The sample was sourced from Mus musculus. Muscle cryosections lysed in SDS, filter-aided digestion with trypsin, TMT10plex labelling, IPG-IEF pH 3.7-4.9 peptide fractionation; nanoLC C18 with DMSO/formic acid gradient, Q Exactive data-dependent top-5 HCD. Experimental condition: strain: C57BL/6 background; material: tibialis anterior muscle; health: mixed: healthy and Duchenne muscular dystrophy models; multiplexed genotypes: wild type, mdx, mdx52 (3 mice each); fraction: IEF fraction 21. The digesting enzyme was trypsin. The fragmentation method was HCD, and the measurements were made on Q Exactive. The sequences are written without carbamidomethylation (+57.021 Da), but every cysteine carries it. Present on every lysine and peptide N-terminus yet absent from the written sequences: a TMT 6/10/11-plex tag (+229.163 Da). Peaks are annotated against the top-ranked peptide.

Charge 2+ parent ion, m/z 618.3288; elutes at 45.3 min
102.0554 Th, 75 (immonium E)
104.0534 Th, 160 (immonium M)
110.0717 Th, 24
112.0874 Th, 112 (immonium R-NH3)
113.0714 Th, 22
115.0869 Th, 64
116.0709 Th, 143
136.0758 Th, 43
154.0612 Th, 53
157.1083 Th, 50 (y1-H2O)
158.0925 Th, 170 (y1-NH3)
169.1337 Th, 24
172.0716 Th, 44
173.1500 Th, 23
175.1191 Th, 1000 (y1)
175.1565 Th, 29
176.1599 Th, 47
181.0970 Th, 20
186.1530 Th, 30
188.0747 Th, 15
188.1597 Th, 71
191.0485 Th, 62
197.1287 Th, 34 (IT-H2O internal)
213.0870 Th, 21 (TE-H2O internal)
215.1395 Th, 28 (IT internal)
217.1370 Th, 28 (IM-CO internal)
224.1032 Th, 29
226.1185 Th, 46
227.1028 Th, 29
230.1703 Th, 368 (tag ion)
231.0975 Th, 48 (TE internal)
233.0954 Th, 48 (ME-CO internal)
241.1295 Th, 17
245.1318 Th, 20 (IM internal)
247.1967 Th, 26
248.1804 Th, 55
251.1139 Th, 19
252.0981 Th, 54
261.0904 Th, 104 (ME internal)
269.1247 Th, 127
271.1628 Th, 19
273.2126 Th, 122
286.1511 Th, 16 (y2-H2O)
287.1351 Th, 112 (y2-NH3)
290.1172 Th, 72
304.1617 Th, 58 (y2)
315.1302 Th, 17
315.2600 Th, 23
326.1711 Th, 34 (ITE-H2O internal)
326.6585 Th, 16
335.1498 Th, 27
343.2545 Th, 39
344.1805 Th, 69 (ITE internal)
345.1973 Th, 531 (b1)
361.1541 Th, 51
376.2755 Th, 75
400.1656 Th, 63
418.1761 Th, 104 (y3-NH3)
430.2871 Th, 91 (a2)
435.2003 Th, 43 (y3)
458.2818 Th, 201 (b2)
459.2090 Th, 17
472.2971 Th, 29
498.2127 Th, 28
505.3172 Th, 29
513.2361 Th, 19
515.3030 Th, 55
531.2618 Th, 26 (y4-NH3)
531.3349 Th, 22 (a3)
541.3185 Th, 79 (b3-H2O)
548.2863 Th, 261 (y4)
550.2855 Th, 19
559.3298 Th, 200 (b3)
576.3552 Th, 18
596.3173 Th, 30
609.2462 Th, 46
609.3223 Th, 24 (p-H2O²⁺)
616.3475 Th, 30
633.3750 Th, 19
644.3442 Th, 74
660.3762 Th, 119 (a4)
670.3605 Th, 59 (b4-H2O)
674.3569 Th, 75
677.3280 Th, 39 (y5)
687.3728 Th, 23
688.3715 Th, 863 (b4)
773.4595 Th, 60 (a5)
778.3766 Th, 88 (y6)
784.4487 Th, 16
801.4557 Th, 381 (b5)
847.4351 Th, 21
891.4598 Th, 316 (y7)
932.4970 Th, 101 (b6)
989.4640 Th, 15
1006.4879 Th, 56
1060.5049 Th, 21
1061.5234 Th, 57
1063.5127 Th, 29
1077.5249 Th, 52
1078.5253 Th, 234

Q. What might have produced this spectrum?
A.
1. DITEIMER [0.99]

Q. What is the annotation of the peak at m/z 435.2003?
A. m/z 435.2003 is due to y3, that is, the last 3 residues (MER), charge 1+.

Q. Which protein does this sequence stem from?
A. Interferon-induced very large GTPase 1 (Gvin1, Q80SU7), residues 154 to 161 (not unique: other genes encoding it, 1).

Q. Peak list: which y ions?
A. y1, y2, y3, y4, y5, y6 and y7.